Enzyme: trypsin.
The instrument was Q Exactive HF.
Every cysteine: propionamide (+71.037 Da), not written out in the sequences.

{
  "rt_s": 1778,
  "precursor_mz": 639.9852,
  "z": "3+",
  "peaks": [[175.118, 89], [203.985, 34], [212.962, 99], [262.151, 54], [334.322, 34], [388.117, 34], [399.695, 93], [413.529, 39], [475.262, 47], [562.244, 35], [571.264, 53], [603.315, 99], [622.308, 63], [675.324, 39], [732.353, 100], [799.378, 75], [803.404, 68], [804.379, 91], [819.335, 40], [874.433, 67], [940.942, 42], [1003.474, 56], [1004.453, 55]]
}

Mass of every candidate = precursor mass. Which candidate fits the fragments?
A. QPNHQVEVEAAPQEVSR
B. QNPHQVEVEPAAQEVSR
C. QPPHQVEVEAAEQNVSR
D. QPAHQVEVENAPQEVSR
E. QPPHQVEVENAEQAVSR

C
b and y ions matched in the spectrum: 2 for A, 2 for B, 8 for C, 2 for D and 4 for E.

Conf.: high
Assignments: 175.118 [y(1)]; 262.151 [y(2)]; 475.262 [y(4)]; 603.315 [y(5)]; 732.353 [y(6)]; 803.404 [y(7)]; 874.433 [y(8)]; 1003.474 [y(9)]; 571.264 [b(5)-NH3]; 799.378 [b(7)-NH3]; 399.695 [b(7)-H2O++]